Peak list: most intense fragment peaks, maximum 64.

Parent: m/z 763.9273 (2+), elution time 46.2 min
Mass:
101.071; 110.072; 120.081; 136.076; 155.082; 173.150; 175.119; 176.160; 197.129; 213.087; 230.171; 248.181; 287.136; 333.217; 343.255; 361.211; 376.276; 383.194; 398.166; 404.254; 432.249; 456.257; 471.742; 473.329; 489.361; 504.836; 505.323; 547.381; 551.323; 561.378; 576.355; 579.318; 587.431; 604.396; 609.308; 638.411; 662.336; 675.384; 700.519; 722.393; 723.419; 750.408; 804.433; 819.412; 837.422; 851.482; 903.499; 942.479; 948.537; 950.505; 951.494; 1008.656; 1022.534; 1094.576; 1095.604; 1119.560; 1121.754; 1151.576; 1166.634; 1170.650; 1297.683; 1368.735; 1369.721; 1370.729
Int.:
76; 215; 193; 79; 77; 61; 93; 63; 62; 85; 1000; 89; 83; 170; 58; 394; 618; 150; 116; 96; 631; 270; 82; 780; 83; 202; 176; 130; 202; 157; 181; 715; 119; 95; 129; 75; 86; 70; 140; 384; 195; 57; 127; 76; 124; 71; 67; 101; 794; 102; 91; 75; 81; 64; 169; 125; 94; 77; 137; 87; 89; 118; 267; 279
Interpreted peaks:
mz,ion
376.276,y1 +K[+229.1629]
505.323,y2 +E
576.355,y3 +A
723.419,y4 +F
851.482,y5 +Q
948.537,y6 +P
1095.604,y7 +F
1166.634,y8 +A
361.211,b1 +[+229.1629]-M
432.249,b2 +A
579.318,b3 +F
804.433,b5 +PQ
951.494,b6 +F
1022.534,b7 +A
1151.576,b8 +E
333.217,a1
404.254,a2
551.323,a3
101.071,immonium Q
120.081,immonium F
230.171,tag ion
Putative peptide: [+229.1629]-MAFPQFAEK[+229.1629] (99%)
Mods: a TMT 6/10/11-plex tag on the N-terminus and a TMT 6/10/11-plex tag on K9
Chemical formula: C66[13C]8H113N13[15N]2O17S
Theoretical neutral mass: 1525.8369 Da
Intensity explained: 52%
Bonds covered: 8 of 8
Protein match: Ubiquitin carboxyl-terminal hydrolase (Usp14, Q5U2N2)
Protein positions: 181-189
Taxon: Rattus norvegicus
Order not shown by the fragments: none

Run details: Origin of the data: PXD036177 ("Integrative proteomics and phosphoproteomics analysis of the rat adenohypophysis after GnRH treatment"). Sampled organism(s): Rattus norvegicus. Sample details: material: adenohypophysis; multiplexed conditions: negative control and GnRH (gonadorelin) treated. Protein digestion was performed with trypsin. These are HCD spectra acquired on Q Exactive HF.